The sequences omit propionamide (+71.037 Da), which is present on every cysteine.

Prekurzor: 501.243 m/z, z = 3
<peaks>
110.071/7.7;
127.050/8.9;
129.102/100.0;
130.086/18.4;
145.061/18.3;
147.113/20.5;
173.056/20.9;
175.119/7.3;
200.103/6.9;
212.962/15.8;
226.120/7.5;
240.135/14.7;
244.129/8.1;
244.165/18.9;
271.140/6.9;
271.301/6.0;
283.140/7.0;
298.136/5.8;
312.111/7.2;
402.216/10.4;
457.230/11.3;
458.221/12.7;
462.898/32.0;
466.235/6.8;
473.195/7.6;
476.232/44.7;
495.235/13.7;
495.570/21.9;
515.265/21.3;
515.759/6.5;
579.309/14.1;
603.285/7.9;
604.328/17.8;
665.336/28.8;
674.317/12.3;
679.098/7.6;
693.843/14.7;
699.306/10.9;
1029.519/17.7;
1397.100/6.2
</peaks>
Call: DGGDKPEAQKP[Oxidation]SEK, medium, 70%
What each peak is: 147.11 = y_1+ +K, 476.23 = y_4+ +P[Oxidation]SE, 604.33 = y_5+ +K, 402.22 = y_7++ +AQ, 1029.52 = y_9+ +PE, 515.27 = y_9++, 579.31 = y_10++ +K, 665.34 = y_12++ +GD, 693.84 = y_13++ +G, 462.90 = y_13+++, 173.06 = b_2+ +DG, 473.20 = b_5+ +GDK, 129.10 = y_1-H2O+, 130.09 = y_1-NH3+, 458.22 = y_4-H2O+, 145.06 = a_2+, 495.24 = precursor-H2O+++, 495.57 = precursor-NH3+++, 200.10 = internal AQ, 244.13 = internal DK

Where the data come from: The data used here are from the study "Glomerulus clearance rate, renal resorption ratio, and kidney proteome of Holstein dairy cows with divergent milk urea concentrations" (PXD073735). Taxon: Bos taurus. Digestion was done with trypsin. Instrument of acquisition: Q Exactive HF.